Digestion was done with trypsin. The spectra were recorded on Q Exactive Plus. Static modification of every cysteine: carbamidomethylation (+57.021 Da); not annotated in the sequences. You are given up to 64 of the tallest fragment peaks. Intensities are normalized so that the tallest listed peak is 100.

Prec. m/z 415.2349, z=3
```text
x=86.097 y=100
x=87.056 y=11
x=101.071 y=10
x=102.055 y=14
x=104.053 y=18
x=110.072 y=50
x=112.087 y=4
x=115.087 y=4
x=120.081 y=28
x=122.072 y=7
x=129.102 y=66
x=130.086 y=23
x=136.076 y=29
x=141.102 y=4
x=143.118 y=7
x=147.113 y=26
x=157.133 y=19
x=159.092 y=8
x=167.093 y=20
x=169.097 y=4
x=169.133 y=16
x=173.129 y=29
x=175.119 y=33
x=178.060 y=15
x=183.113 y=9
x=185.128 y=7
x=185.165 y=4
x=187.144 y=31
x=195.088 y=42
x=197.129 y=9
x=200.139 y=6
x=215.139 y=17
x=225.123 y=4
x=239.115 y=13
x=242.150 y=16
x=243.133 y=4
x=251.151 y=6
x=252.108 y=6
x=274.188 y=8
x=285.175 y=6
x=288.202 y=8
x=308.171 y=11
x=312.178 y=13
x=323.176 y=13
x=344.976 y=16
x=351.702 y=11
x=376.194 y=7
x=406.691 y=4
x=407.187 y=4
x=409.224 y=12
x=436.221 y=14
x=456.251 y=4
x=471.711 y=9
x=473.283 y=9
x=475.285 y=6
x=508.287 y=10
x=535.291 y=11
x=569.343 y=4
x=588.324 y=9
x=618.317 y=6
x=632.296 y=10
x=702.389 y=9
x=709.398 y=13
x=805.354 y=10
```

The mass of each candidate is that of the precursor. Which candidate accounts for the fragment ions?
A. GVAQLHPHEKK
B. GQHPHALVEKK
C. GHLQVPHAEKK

C
Ion matches (b and y): 1 for A, 1 for B and 6 for C.

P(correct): 0.99
Peak annotations:
86.097,Imm-L/I
101.071,Imm-Q
102.055,Imm-E
110.072,Imm-H
129.102,y1-H2O
130.086,y1-NH3
147.113,y1
167.093,a2
195.088,b2
308.171,b3
409.224,parent-H2O³⁺
475.285,y4
535.291,b5
709.398,y6